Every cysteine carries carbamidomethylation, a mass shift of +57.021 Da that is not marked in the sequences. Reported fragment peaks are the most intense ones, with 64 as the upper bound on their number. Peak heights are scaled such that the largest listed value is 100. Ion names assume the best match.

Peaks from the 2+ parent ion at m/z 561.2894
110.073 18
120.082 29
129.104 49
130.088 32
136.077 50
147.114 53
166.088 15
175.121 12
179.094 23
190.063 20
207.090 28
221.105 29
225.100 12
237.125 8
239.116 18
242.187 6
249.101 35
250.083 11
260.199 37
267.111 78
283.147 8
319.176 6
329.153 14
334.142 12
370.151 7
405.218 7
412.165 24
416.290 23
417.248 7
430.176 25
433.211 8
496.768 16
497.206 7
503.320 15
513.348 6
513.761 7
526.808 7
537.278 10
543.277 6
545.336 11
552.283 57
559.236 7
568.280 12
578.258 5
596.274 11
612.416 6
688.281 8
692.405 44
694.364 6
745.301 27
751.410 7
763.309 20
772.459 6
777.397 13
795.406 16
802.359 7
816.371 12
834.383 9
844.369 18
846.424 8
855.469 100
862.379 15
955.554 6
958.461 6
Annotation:
147.114	y1
260.199	y2
416.290	y4
545.336	y5
692.405	y6
855.469	y7
496.768	y8++
267.111	b2
430.176	b3
763.309	b6
862.379	b7
129.104	y1-H2O
130.088	y1-NH3
242.187	y2-H2O
249.101	b2-H2O
412.165	b3-H2O
559.236	b4-H2O
688.281	b5-H2O
745.301	b6-H2O
844.369	b7-H2O
239.116	a2
834.383	a7
552.283	precursor-H2O++
334.142	int(FEG)
433.211	int(FEGV)
497.206	int(YFEG)
110.073	Imm-H
120.082	Imm-F
136.077	Imm-Y
Proposed sequence: [Acetyl]-SHYFEGVLK
How sure: confident
Formula: C53H76N12O15 | Calculated monoisotopic mass: 1120.5553 Da | Explained intensity: 69% | Protein match: 5'-AMP-activated protein kinase subunit gamma-1 (PRKAG1, P54619) | Position in protein: 270-278 | Protein's organism: Homo sapiens | Observed mass: 1120.564 Da | Order not shown by the fragments: none

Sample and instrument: Species of origin: Homo sapiens. Cleavage enzyme: trypsin. Method used for fragmentation: HCD.